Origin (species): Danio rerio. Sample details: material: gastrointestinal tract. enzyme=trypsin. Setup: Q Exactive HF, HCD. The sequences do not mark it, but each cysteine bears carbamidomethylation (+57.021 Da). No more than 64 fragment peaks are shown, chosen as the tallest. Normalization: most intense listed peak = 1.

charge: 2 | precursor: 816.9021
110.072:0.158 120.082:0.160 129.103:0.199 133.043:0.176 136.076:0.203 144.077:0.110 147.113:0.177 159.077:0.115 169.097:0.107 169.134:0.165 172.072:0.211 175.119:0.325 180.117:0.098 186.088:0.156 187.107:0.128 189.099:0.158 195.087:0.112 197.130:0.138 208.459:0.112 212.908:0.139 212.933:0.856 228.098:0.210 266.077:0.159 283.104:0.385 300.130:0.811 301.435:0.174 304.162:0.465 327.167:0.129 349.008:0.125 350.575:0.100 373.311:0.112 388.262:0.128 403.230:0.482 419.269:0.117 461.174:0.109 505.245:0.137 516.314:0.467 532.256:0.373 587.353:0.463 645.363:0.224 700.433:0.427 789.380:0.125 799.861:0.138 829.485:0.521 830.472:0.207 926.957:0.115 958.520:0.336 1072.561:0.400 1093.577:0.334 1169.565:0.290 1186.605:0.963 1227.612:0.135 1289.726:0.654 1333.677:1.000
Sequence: NGQFNNEELALVER (confidence 0.99)
Molecular formula: C69H109N21O25; Calculated monoisotopic mass: 1631.7903 Da; Error: -0.4 ppm; Matched intensity: 52%; Bonds covered: 12 of 13; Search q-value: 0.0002; Protein: Tumor necrosis factor alpha-induced protein 8-like protein 1 (tnfaip8l1, Q7SZE8); Protein positions: 76-89; Measured neutral mass: 1631.790 Da; Order not shown by the fragments: N1-G2
Identified fragments: 120.082 F immonium | 144.077 a2 | 172.072 b2 | 175.119 y1 | 186.088 internal GQ | 283.104 b3-17 | 300.130 b3 | 304.162 y2 | 403.230 y3 | 516.314 y4 | 587.353 y5 | 700.433 y6 | 829.485 y7 | 958.520 y8 | 1072.561 y9 | 1186.605 y10 | 1333.677 y11